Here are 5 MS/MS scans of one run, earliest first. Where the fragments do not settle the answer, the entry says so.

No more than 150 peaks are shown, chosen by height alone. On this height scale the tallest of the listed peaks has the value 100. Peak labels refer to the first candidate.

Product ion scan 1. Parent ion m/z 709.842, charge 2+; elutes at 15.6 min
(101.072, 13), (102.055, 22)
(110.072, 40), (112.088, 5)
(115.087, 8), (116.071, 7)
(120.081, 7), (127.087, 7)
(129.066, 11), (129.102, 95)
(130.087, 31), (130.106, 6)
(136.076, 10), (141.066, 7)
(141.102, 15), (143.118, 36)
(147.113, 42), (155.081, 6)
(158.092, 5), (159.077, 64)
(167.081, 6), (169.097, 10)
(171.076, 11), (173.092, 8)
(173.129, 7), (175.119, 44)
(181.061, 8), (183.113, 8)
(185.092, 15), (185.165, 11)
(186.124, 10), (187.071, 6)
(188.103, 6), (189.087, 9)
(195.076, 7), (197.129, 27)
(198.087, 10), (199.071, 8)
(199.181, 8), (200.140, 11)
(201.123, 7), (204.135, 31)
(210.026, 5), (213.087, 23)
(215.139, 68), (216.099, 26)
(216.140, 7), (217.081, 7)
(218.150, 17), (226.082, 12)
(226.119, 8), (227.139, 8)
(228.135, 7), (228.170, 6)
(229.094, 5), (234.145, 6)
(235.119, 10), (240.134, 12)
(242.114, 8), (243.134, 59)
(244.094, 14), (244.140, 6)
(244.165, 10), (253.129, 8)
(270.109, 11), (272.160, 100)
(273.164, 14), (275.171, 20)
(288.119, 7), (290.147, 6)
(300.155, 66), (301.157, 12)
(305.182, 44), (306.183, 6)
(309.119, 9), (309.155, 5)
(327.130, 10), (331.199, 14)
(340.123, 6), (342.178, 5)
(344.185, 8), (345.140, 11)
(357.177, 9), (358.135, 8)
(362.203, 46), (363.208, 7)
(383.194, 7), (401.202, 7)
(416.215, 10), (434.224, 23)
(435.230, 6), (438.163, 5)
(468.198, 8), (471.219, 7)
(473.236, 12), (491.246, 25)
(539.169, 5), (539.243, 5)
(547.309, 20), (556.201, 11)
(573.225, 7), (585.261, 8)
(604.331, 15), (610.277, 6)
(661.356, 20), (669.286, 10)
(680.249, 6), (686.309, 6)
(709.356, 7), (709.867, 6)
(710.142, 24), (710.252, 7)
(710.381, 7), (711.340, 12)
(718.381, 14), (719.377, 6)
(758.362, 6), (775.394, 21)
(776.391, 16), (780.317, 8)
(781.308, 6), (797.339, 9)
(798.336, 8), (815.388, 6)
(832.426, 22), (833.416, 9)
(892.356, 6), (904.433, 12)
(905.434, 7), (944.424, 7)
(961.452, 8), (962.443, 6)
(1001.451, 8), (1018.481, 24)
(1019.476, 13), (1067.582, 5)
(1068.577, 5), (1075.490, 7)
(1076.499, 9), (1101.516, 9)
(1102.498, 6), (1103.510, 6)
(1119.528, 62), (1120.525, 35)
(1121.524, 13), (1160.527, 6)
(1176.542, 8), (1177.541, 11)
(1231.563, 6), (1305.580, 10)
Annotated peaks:
| m/z | ion |
|---|---|
| 272.16 | a2 |
| 129.10 | y1-H2O |
| 300.16 | b2 |
| 1119.53 | y10 |
| 305.18 | y3 |
| 147.11 | y1 |
| 1120.53 | y10 isotope |
| 130.09 | y1-NH3 |
| 1018.48 | y9 |
| 434.22 | y4 |
| 102.06 | immonium E |
| 775.39 | y7 |
| 547.31 | y5 |
| 661.36 | y6 |
| 218.15 | y2 |
| 776.39 | y7 isotope |
| 273.16 | a2 isotope |
| 1121.52 | y10 2nd isotope |
| 1019.48 | y9 isotope |
| 301.16 | b2 isotope |
| 904.43 | y8 |
| 270.11 | internal ESA-H2O |
| 200.14 | y2-H2O |
| 345.14 | internal TNE |
| 1305.58 | y11 |
| 416.22 | y4-H2O |
| 327.13 | internal TNE-H2O |
| 357.18 | internal NLE |
| 1101.52 | y10-H2O |
| 1001.45 | y9-NH3 |
| 358.14 | internal NEN |
| 401.20 | b3 |
| 471.22 | internal ENNL |
| 288.12 | internal ESA |
| 383.19 | b3-H2O |
| 201.12 | y2-NH3 |
| 905.43 | y8 isotope |
| 306.18 | y3 isotope |
| 340.12 | internal NEN-H2O |
| 1103.51 | y10-NH3 isotope |
| 1102.50 | y10-NH3 |
| 130.11 | y1-H2O isotope |
| 435.23 | y4 isotope |
| 758.36 | y7-NH3 |
| 342.18 | internal NNL |
Best match: IE(+57.02)TNENNLESAK
Confidence: 0.50
Alternatives: (+57.02)-IETNENNLESAK (0.20)
The peaks do not settle the modification site.

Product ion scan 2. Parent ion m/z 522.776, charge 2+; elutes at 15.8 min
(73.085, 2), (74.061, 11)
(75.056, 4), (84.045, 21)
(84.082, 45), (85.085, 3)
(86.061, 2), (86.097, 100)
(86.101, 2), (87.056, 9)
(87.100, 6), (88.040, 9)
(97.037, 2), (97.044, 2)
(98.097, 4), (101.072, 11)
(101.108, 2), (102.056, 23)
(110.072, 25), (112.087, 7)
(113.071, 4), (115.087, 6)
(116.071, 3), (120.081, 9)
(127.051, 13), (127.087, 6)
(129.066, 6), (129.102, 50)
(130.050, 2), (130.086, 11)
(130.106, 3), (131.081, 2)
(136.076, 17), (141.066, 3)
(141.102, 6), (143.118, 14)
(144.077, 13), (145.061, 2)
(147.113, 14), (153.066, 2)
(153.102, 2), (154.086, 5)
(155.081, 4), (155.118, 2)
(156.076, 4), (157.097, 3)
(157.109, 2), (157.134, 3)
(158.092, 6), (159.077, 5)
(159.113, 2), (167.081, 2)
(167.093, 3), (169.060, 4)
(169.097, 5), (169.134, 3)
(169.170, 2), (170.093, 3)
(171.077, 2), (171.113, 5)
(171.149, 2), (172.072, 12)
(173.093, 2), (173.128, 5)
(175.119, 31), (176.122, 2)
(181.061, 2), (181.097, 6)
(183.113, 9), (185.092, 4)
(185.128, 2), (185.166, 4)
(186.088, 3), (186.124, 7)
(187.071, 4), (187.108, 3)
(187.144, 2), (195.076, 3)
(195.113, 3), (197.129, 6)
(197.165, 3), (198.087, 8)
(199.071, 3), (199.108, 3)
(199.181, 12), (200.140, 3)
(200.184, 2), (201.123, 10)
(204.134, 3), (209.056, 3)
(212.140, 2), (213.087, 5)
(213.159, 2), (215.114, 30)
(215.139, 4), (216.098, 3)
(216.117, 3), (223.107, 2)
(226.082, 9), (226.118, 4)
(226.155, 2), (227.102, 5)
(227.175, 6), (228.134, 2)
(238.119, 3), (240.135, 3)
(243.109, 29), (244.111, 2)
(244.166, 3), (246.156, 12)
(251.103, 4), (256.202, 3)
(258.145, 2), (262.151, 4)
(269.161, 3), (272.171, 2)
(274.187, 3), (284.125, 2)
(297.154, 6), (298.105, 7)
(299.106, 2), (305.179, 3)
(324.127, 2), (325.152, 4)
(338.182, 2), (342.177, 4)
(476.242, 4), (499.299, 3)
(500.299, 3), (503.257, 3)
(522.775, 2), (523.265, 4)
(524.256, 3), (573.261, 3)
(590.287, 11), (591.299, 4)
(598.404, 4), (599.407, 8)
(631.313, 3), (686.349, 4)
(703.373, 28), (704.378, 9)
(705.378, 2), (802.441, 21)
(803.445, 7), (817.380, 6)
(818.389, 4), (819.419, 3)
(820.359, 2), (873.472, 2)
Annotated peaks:
| m/z | ion |
|---|---|
| 86.10 | immonium L/I |
| 175.12 | y1 |
| 215.11 | a2 |
| 243.11 | b2 |
| 703.37 | y6 |
| 102.06 | immonium E |
| 84.05 | immonium E-H2O |
| 802.44 | y7 |
| 144.08 | a1 |
| 172.07 | b1 |
| 246.16 | y2 |
| 590.29 | y5 |
| 74.06 | immonium T |
| 704.38 | y6 isotope |
| 226.08 | b2-NH3 |
| 87.06 | immonium N |
| 803.45 | y7 isotope |
| 112.09 | immonium R-NH3 |
| 158.09 | y1-NH3 |
| 87.10 | immonium L/I isotope |
| 325.15 | b3-NH3 |
| 476.24 | y4 |
| 686.35 | y6-NH3 |
| 342.18 | b3 |
| 216.12 | a2 isotope |
| 573.26 | y5-NH3 |
| 522.78 | parent++ |
| 873.47 | y8 |
| 244.11 | b2 isotope |
| 705.38 | y6 2nd isotope |
| 176.12 | y1 isotope |
| 157.11 | y1-H2O |
Best match: (+57.02)-NAVLNTEAR
Confidence: 0.85
Bonds covered: 7 of 8; Protein match: BOS complex subunit NCLN (NCLN, Q969V3)

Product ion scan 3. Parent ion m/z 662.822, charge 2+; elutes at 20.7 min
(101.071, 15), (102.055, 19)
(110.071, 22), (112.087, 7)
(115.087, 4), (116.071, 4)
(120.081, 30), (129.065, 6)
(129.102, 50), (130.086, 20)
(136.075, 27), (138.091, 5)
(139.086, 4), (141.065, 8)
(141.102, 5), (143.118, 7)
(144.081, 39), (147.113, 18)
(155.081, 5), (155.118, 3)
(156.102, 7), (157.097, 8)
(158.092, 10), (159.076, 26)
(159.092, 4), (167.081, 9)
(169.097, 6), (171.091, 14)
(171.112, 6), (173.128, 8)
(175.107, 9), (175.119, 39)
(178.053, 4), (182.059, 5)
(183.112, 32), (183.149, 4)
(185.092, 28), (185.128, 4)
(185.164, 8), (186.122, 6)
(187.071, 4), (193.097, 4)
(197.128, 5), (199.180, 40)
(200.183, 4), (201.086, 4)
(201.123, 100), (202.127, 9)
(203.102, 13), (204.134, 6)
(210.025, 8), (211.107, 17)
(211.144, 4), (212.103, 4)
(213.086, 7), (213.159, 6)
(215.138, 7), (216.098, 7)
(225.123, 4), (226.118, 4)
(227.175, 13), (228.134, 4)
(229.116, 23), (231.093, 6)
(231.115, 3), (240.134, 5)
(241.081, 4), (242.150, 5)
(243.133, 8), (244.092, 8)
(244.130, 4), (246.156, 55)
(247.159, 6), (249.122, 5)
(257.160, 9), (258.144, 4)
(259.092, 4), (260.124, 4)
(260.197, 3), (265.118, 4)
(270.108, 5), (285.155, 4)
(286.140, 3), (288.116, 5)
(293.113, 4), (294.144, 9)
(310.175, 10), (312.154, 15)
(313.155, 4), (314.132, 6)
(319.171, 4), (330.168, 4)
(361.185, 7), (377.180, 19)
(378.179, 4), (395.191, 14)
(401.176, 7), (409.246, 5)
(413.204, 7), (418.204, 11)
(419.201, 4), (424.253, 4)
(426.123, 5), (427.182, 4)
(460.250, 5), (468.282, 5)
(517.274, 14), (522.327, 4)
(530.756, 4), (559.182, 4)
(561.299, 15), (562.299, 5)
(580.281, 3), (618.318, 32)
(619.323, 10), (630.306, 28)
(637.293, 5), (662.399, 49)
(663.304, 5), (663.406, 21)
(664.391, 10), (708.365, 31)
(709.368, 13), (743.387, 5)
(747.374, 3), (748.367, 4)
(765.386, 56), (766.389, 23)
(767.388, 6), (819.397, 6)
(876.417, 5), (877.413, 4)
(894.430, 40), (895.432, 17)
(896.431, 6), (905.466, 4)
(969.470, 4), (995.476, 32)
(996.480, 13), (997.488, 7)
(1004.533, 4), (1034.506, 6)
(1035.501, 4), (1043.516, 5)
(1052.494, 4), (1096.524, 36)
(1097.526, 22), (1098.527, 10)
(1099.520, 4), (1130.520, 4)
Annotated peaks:
| m/z | ion |
|---|---|
| 201.12 | a2 |
| 765.39 | y6 |
| 246.16 | y2 |
| 894.43 | y7 |
| 175.12 | y1 |
| 1096.52 | y9 |
| 618.32 | y5 |
| 995.48 | y8 |
| 120.08 | immonium F |
| 229.12 | b2 |
| 766.39 | y6 isotope |
| 1097.53 | y9 isotope |
| 102.06 | a1 |
| 895.43 | y7 isotope |
| 211.11 | b2-H2O |
| 312.15 | b3-H2O |
| 517.27 | y4 |
| 996.48 | y8 isotope |
| 418.20 | y3 |
| 1098.53 | y9 2nd isotope |
| 619.32 | y5 isotope |
| 158.09 | y1-NH3 |
| 202.13 | a2 isotope |
| 413.20 | b4-H2O |
| 112.09 | immonium R-NH3 |
| 401.18 | y3-NH3 |
| 997.49 | y8 2nd isotope |
| 247.16 | y2 isotope |
| 896.43 | y7 2nd isotope |
| 767.39 | y6 2nd isotope |
| 876.42 | y7-H2O |
| 313.16 | b3-H2O isotope |
| 330.17 | b3 |
| 748.37 | y6-NH3 |
| 747.37 | y6-H2O |
Best match: EVTTEFTVD(+57.02)AR
Confidence: 0.75

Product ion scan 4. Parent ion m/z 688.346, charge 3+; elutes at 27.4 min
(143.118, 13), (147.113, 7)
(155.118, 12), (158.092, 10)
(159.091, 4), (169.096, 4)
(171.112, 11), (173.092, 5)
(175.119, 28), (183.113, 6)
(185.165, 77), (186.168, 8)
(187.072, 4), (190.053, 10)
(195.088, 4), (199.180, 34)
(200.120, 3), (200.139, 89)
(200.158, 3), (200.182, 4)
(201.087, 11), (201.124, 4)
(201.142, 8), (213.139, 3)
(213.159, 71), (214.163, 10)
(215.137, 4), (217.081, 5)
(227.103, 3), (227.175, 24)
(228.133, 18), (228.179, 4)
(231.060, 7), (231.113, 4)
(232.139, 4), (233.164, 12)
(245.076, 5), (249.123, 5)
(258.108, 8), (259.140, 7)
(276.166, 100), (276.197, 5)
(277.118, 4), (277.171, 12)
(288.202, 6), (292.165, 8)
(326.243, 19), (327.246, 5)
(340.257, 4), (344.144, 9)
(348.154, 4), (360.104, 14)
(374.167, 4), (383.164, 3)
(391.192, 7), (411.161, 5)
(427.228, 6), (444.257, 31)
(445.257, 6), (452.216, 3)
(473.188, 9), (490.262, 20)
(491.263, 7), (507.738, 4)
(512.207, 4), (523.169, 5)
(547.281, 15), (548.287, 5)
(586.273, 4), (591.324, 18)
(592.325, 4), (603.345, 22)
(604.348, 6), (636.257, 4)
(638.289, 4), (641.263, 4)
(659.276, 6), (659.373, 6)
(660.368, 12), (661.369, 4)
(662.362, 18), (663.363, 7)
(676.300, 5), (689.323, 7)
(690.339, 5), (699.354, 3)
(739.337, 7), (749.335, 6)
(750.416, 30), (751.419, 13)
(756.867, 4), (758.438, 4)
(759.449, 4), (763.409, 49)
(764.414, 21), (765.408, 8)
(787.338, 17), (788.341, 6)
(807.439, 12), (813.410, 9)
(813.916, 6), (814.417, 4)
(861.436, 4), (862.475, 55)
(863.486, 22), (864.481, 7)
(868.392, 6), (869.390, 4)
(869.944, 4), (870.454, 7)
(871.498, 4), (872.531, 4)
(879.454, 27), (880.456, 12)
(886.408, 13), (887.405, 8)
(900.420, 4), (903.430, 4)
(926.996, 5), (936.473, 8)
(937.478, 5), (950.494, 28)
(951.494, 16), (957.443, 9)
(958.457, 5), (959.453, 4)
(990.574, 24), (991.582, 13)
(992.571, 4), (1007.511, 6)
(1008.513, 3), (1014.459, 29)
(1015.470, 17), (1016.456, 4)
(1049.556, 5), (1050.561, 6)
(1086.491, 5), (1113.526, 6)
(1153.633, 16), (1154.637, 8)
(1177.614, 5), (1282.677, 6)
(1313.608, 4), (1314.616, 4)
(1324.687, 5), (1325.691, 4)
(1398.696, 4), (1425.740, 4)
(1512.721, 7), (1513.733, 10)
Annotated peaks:
| m/z | ion |
|---|---|
| 276.17 | y2 |
| 200.14 | a2 |
| 750.42 | y6 |
| 1014.46 | b9 |
| 950.49 | y8 |
| 175.12 | y1 |
| 879.45 | y7 |
| 603.35 | y5 |
| 490.26 | y4 |
| 228.13 | b2 |
| 1015.47 | b9 isotope |
| 951.49 | y8 isotope |
| 886.41 | b8 |
| 751.42 | y6 isotope |
| 880.46 | y7 isotope |
| 277.17 | y2 isotope |
| 158.09 | y1-NH3 |
| 887.41 | b8 isotope |
| 491.26 | y4 isotope |
| 259.14 | y2-NH3 |
| 391.19 | y3 |
| 739.34 | b7 |
| 1113.53 | b10 |
| 1050.56 | y9 isotope |
| 868.39 | b8-H2O |
| 604.35 | y5 isotope |
| 1049.56 | y9 |
| 411.16 | internal SEGH |
| 1324.69 | y11 |
| 1177.61 | y10 |
| 869.39 | b8-H2O isotope |
| 861.44 | y7-H2O |
| 1325.69 | y11 isotope |
| 1313.61 | b12 |
| 1425.74 | y12 |
| 638.29 | b6 |
| 507.74 | b9++ |
| 374.17 | y3-NH3 |
| 348.15 | internal AEF |
| 1314.62 | b12 isotope |
Best match: (+57.02)-GLSEGHTFQVAEFIVDTR
Confidence: 0.50
Alternatives: GLSEGH(+57.02)TFQVAEFIVDTR (0.15); GLSE(+57.02)GHTFQVAEFIVDTR (0.05)
The peaks do not settle the modification site.

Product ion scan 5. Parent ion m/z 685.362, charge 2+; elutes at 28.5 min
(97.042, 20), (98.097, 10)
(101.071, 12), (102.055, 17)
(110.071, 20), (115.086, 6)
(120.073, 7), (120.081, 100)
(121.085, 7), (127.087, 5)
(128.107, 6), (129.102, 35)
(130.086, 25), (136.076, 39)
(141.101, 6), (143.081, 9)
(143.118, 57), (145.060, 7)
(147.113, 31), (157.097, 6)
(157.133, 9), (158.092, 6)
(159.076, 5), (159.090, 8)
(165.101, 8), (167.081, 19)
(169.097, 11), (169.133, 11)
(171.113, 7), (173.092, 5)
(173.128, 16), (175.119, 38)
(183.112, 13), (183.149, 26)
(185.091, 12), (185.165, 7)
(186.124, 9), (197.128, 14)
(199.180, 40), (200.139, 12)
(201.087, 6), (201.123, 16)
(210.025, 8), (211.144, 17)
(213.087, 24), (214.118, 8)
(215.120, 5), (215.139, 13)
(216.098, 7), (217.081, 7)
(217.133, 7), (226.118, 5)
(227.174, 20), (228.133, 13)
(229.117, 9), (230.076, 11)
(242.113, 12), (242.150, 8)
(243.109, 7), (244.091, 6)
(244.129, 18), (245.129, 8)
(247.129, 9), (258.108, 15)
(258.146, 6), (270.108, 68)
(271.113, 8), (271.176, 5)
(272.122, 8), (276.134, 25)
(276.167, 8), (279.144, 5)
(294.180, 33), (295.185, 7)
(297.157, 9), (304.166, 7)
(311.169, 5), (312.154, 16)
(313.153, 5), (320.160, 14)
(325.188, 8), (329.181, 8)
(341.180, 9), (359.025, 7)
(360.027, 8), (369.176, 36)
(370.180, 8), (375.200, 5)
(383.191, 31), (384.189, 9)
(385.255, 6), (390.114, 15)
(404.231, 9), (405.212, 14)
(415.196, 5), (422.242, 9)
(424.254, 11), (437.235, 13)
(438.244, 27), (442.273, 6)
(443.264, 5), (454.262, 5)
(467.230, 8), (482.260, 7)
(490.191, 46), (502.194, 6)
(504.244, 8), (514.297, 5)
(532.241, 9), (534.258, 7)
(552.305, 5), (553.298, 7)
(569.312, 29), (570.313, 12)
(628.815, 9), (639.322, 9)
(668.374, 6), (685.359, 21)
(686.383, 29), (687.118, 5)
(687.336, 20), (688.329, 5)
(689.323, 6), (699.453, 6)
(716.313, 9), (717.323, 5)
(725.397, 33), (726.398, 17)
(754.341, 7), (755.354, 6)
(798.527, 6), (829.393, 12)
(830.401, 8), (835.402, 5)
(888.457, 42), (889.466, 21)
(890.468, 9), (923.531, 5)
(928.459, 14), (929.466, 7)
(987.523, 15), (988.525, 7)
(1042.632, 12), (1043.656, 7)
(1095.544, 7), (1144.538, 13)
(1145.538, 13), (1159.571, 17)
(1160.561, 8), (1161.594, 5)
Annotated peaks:
| m/z | ion |
|---|---|
| 120.08 | immonium F |
| 888.46 | y7 |
| 136.08 | immonium Y |
| 369.18 | internal PD(+57.02)V |
| 129.10 | y1-H2O |
| 725.40 | y6 |
| 294.18 | y2 |
| 383.19 | b3 |
| 147.11 | y1 |
| 569.31 | y4 |
| 183.15 | a2 |
| 130.09 | y1-NH3 |
| 685.36 | parent++ |
| 889.47 | y7 isotope |
| 1159.57 | y9 |
| 211.14 | b2 |
| 726.40 | y6 isotope |
| 987.52 | y8 |
| 405.21 | y3-NH3 |
| 320.16 | internal VYG |
| 570.31 | y4 isotope |
| 101.07 | immonium Q |
| 404.23 | y3-H2O |
| 890.47 | y7 2nd isotope |
| 422.24 | y3 |
| 532.24 | internal PD(+57.02)VY |
| 628.82 | y10++ |
| 467.23 | internal YGVF |
| 370.18 | internal PD(+57.02)V isotope |
| 295.19 | y2 isotope |
| 304.17 | internal GVF |
| 988.53 | y8 isotope |
| 482.26 | b4 |
| 121.09 | immonium F isotope |
| 668.37 | y5 |
| 454.26 | a4 |
| 688.33 | internal PD(+57.02)VYGV |
| 375.20 | internal VFQ |
Best match: LPD(+57.02)VYGVFQFK
Confidence: 0.90
Bonds covered: 10 of 10; Protein match: Dolichyl-diphosphooligosaccharide--protein glycosyltransferase 48 kDa subunit (DDOST, P39656)

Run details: Origin (species): Homo sapiens. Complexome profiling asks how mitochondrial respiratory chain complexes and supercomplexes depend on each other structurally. Digestion protease: trypsin. Instrument = Q Exactive; fragmentation = HCD.